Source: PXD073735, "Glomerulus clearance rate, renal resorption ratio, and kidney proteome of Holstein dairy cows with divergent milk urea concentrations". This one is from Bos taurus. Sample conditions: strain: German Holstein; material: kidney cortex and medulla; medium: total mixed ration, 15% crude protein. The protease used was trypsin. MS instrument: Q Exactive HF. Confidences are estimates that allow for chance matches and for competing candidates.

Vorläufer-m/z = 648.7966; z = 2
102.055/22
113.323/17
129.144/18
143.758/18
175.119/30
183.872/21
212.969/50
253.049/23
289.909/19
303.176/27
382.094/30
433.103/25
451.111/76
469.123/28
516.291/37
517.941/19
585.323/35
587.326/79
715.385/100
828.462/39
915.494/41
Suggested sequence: C(+47.98)TESLQANVQR (prob. 85%)
Modified residues: trioxidation on C1
Elemental formula: C49H85N17O22S
Theoretical neutral mass: 1295.5776 Da
Error: +0.8 ppm
Backbone bonds with an ion: 8 of 10
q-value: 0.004
Protein: Large ribosomal subunit protein eL13 (RPL13, Q56JZ1)
Location: 106-116
Organism: Bos taurus
Order taken from the database: C1-T2, N8-V9
Identified fragments: [(175.119, "y1"), (303.176, "y2"), (516.291, "y4"), (587.326, "y5"), (715.385, "y6"), (828.462, "y7"), (915.494, "y8"), (253.049, "b2"), (382.094, "b3"), (469.123, "b4"), (451.111, "b4-H2O"), (102.055, "imm E")]